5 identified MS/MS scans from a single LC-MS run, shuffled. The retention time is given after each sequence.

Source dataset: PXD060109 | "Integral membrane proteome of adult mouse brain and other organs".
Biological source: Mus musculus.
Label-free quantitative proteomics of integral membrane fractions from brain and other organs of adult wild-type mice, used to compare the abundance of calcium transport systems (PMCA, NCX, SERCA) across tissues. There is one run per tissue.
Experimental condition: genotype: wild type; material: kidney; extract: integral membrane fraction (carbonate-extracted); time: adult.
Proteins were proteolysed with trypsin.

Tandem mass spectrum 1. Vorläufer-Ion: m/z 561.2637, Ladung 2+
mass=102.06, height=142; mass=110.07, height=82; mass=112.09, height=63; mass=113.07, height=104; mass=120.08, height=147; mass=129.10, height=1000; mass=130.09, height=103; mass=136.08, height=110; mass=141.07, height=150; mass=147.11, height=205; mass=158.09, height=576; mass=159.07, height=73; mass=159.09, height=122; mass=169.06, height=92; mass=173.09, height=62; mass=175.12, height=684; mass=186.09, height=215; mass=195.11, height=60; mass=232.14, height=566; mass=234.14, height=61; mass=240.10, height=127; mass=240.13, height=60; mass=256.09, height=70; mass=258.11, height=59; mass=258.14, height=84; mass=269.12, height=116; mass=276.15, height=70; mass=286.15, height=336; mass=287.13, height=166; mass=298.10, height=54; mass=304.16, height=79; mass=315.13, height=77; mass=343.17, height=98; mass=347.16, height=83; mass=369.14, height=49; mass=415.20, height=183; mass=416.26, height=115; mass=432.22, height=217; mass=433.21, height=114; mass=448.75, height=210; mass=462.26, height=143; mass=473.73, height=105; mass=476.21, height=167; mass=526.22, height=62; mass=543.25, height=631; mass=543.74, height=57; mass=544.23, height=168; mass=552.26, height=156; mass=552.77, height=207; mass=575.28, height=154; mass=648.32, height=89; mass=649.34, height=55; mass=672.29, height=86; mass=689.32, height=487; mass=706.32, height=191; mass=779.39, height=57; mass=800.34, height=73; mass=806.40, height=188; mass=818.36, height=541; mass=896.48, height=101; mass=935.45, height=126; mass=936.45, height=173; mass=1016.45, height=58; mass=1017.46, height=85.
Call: (+27.99)-FKENVEDGR, good
Annotated peaks: 175.12 -> y1, 232.14 -> y2, 347.16 -> y3, 476.21 -> y4, 575.28 -> y5, 689.32 -> y6, 818.36 -> y7, 473.73 -> y8²⁺, 304.16 -> b2, 433.21 -> b3, 158.09 -> y1-NH3, 672.29 -> y6-NH3, 800.34 -> y7-H2O, 286.15 -> b2-H2O, 287.13 -> b2-NH3, 415.20 -> b3-H2O, 552.26 -> parent-H2O²⁺, 240.13 -> internal KE-H2O, 258.14 -> internal KE, 102.06 -> Imm-E, 112.09 -> Imm-R-NH3, 120.08 -> Imm-F
RT: 51.9 min

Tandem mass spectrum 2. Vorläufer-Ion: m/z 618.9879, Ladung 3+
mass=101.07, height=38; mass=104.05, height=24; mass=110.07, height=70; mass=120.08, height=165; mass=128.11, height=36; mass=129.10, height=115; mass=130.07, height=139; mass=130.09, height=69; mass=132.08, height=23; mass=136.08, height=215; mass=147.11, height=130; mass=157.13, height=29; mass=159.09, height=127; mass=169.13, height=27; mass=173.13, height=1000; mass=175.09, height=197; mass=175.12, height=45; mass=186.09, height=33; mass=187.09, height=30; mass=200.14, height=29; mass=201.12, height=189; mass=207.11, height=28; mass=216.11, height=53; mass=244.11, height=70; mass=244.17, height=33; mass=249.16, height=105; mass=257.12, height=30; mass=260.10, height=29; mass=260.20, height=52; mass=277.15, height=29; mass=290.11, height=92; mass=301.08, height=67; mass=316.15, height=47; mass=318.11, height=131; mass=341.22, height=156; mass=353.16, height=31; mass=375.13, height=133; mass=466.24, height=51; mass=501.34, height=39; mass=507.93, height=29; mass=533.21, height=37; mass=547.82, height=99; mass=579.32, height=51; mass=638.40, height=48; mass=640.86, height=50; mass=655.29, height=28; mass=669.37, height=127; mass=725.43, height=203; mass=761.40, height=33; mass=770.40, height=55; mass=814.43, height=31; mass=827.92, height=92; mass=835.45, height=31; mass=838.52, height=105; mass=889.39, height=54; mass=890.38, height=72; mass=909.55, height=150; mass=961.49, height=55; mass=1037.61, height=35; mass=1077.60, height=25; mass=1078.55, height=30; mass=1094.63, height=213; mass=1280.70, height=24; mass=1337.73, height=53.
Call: SLDW(+15.99)GWGQAISHQLLK, good
Annotated peaks: 147.11 -> y1, 260.20 -> y2, 501.34 -> y4, 638.40 -> y5, 725.43 -> y6, 838.52 -> y7, 909.55 -> y8, 1037.61 -> y9, 1094.63 -> y10, 547.82 -> y10²⁺, 640.86 -> y11²⁺, 1337.73 -> y12, 669.37 -> y12²⁺, 770.40 -> y13²⁺, 827.92 -> y14²⁺, 201.12 -> b2, 316.15 -> b3, 129.10 -> y1-H2O, 130.09 -> y1-NH3, 1077.60 -> y10-NH3, 761.40 -> y13-H2O²⁺, 173.13 -> a2, 186.09 -> internal GQ, 216.11 -> internal GW-CO, 244.11 -> internal GW, 257.12 -> internal GQA, 260.10 -> internal W(+15.99)G, 290.11 -> internal DW(+15.99)-CO, 318.11 -> internal DW(+15.99), 353.16 -> internal SHQ, 375.13 -> internal DW(+15.99)G, 466.24 -> internal ISHQ, 101.07 -> Imm-Q, 110.07 -> Imm-H, 159.09 -> Imm-W
RT: 128.8 min

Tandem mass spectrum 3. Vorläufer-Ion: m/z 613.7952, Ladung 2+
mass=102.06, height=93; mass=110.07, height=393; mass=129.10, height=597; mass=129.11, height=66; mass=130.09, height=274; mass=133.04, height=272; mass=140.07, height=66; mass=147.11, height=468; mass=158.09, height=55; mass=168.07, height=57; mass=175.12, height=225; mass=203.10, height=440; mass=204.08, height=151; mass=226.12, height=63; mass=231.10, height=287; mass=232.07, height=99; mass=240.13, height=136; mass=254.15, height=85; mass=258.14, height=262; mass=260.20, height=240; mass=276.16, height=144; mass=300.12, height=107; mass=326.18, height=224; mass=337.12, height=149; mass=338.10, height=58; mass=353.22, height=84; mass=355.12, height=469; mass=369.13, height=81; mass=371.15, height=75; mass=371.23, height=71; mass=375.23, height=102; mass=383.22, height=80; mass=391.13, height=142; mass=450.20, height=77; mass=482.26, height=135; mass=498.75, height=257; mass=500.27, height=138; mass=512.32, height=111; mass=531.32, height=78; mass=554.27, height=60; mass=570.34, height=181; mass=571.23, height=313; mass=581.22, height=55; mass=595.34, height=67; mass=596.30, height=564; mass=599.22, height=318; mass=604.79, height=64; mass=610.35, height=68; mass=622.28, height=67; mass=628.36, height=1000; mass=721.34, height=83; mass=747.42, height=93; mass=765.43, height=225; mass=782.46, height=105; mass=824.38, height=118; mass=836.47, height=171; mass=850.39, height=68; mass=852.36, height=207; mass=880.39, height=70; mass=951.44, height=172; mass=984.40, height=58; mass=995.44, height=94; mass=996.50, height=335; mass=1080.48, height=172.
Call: TEC(+57.02)AHPGVVEK, firm
Annotated peaks: 147.11 -> y1, 276.16 -> y2, 375.23 -> y3, 531.32 -> y5, 628.36 -> y6, 765.43 -> y7, 383.22 -> y7²⁺, 836.47 -> y8, 996.50 -> y9, 498.75 -> y9²⁺, 231.10 -> b2, 391.13 -> b3, 599.22 -> b5, 300.12 -> b5²⁺, 852.36 -> b8, 951.44 -> b9, 1080.48 -> b10, 129.10 -> y1-H2O, 130.09 -> y1-NH3, 258.14 -> y2-H2O, 610.35 -> y6-H2O, 747.42 -> y7-H2O, 554.27 -> y10-H2O²⁺, 581.22 -> b5-H2O, 203.10 -> a2, 571.23 -> a5, 824.38 -> a8, 604.79 -> parent-H2O²⁺, 204.08 -> internal C(+57.02)A-CO, 232.07 -> internal C(+57.02)A, 254.15 -> internal PGV, 353.22 -> internal PGVV, 369.13 -> internal C(+57.02)AH, 482.26 -> internal PGVVE, 102.06 -> Imm-E, 110.07 -> Imm-H, 133.04 -> Imm-C(cam)
RT: 26.0 min

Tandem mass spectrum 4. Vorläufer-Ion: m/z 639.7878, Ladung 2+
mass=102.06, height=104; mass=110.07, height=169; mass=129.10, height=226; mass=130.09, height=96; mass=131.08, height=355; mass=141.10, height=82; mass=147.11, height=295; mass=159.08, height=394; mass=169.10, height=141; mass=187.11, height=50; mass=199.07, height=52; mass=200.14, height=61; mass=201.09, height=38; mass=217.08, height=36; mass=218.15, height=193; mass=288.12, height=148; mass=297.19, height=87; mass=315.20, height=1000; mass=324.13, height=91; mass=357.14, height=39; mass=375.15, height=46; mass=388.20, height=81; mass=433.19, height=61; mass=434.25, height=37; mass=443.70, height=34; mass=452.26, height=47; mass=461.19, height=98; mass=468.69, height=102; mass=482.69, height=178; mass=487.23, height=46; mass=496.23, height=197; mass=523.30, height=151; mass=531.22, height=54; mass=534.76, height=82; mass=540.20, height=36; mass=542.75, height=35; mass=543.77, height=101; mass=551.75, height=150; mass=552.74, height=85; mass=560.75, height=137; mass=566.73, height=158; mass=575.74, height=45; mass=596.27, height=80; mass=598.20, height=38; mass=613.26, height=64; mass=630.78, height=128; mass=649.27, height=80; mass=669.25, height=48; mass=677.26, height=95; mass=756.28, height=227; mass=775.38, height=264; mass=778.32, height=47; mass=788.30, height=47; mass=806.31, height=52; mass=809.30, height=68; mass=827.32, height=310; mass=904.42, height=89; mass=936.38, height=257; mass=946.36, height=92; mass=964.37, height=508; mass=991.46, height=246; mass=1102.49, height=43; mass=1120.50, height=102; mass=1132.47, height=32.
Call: SAESEHDAHPAK, firm
Annotated peaks: 147.11 -> y1, 218.15 -> y2, 315.20 -> y3, 452.26 -> y4, 523.30 -> y5, 775.38 -> y7, 388.20 -> y7²⁺, 904.42 -> y8, 991.46 -> y9, 496.23 -> y9²⁺, 1120.50 -> y10, 560.75 -> y10²⁺, 596.27 -> y11²⁺, 159.08 -> b2, 288.12 -> b3, 375.15 -> b4, 756.28 -> b7, 827.32 -> b8, 964.37 -> b9, 482.69 -> b9²⁺, 531.22 -> b10²⁺, 1132.47 -> b11, 566.73 -> b11²⁺, 129.10 -> y1-H2O, 130.09 -> y1-NH3, 200.14 -> y2-H2O, 297.19 -> y3-H2O, 434.25 -> y4-H2O, 487.23 -> y9-H2O²⁺, 1102.49 -> y10-H2O, 551.75 -> y10-H2O²⁺, 357.14 -> b4-H2O, 809.30 -> b8-H2O, 946.36 -> b9-H2O, 131.08 -> a2, 936.38 -> a9, 630.78 -> parent-H2O²⁺, 141.10 -> internal PA-CO, 169.10 -> internal PA, 199.07 -> internal ES-H2O, 201.09 -> internal AE, 217.08 -> internal ES, 324.13 -> internal HDA, 461.19 -> internal HDAH, 102.06 -> Imm-E, 110.07 -> Imm-H
RT: 15.7 min

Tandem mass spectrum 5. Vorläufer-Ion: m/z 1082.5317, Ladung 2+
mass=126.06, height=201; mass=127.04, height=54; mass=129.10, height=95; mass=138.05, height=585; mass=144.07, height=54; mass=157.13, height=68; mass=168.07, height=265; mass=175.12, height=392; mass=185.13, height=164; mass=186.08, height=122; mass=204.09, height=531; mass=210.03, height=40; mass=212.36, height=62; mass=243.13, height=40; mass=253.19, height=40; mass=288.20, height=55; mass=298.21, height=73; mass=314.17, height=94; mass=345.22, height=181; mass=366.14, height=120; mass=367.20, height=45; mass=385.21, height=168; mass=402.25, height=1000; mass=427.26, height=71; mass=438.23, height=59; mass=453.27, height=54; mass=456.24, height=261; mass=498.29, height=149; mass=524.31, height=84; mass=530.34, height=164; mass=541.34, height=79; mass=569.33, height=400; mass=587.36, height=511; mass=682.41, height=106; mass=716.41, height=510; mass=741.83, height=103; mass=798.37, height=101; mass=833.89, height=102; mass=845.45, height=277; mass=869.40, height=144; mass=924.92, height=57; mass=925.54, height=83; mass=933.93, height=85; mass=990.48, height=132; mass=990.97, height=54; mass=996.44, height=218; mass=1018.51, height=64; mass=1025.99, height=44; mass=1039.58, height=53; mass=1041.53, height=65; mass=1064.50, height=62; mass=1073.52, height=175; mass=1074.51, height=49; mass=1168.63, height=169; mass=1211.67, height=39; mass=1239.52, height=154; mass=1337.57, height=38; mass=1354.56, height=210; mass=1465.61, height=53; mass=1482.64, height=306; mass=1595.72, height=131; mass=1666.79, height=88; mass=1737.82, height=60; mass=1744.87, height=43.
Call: LALEAAIKDNEC(+47.98)EEGKGGIR, good
Annotated peaks: 175.12 -> y1, 288.20 -> y2, 345.22 -> y3, 402.25 -> y4, 530.34 -> y5, 587.36 -> y6, 716.41 -> y7, 845.45 -> y8, 996.44 -> y9, 1239.52 -> y11, 1354.56 -> y12, 1482.64 -> y13, 741.83 -> y13²⁺, 1595.72 -> y14, 798.37 -> y14²⁺, 833.89 -> y15²⁺, 869.40 -> y16²⁺, 933.93 -> y17²⁺, 990.48 -> y18²⁺, 1025.99 -> y19²⁺, 185.13 -> b2, 298.21 -> b3, 427.26 -> b4, 498.29 -> b5, 569.33 -> b6, 682.41 -> b7, 925.54 -> b9, 1039.58 -> b10, 1465.61 -> y13-NH3, 924.92 -> y17-H2O²⁺, 157.13 -> a2, 541.34 -> a6, 1073.52 -> parent-H2O²⁺, 243.13 -> internal LE, 314.17 -> internal ALE, 385.21 -> internal ALEA
RT: 79.5 min